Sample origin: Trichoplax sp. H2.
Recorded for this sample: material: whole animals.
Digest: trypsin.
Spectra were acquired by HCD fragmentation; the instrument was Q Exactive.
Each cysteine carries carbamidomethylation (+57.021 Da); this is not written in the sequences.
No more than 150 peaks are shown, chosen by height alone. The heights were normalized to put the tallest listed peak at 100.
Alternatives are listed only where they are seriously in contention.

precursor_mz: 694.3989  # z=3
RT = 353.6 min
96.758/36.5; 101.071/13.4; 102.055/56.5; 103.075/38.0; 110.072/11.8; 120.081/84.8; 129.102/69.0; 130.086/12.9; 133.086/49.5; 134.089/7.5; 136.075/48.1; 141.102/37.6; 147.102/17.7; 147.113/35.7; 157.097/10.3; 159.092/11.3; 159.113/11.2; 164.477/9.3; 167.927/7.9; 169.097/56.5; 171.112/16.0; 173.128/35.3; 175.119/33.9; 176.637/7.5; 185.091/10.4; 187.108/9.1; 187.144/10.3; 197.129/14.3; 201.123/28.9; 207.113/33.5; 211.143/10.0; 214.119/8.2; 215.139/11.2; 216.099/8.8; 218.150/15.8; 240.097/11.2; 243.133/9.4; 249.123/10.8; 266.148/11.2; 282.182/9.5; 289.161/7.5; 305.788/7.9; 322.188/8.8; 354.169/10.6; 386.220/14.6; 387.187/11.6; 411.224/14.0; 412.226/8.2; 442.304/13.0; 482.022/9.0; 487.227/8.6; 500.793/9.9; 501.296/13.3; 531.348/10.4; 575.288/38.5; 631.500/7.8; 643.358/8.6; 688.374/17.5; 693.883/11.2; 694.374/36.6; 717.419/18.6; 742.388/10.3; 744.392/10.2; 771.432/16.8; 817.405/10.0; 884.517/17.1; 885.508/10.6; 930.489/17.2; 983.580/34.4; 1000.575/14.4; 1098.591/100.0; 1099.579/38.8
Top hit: KISSVQQIVPALEIANTNR 0.90
Calculated monoisotopic mass: 2080.1641 Da
Intensity explained: 28%
Cleavages seen: 10 of 18
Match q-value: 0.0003
Protein match: Heat shock protein 60 (TRIADDRAFT_54071, B3RR11)
Position in protein: 251-269
Neutral mass: 2080.175 Da
Order not fixed by the main ion series: K1-Q6, P10-A11, A15-T17
Interpreted peaks:
175.119  y_1
289.161  y_2
575.288  y_5
688.374  y_6
817.405  y_7
930.489  y_8
1098.591  y_10
322.188  b_6++
771.432  b_7
386.220  b_7++
884.517  b_8
983.580  b_9
487.227  y_4-NH3
282.182  internal PAL
411.224  internal PALE
101.071  imm. Q
102.055  imm. E
412.226  internal PALE 13C